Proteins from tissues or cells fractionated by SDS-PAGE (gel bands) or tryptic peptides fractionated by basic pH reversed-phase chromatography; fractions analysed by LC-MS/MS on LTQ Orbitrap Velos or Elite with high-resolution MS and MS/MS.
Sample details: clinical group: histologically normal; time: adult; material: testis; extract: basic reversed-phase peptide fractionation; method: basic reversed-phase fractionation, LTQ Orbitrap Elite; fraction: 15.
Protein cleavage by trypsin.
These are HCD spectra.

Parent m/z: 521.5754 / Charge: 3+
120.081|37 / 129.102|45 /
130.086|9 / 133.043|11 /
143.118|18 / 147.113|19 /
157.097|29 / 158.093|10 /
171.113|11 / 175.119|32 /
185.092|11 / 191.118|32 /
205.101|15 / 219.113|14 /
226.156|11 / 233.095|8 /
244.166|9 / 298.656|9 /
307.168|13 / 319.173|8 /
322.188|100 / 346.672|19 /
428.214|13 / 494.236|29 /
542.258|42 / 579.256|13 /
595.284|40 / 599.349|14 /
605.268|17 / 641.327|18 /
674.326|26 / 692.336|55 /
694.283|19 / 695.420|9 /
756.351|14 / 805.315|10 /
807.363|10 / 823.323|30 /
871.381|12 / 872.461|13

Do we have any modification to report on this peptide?
Yes. To report: deamidation on N12.

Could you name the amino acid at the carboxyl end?
It is arginine (R).

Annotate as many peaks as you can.
y1 (175.12) | y2 (322.19) | y3²⁺ (219.11) | y4 (494.24) | y5 (595.28) | y6 (692.34) | y6²⁺ (346.67) | y7 (807.36) | b2 (185.09) | b3²⁺ (157.10) | b4 (428.21) | b5 (542.26) | b6 (641.33) | b7 (756.35) | b8 (871.38) | y1-NH3 (158.09) | y6-H2O (674.33) | internal PK (226.16) | F immonium (120.08)

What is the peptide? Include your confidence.
SPKDNVDDPTGN[+0.9840]FR
Posterior probability: 99%

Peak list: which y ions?
y1, y2, y3, y4, y5, y6 and y7.

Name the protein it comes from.
Vesicular integral-membrane protein VIP36 (LMAN2, Q12907), residues 301 to 314.

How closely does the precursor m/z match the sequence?
The theoretical value, m/z 521.5742, yields a relative error of +2.2 ppm.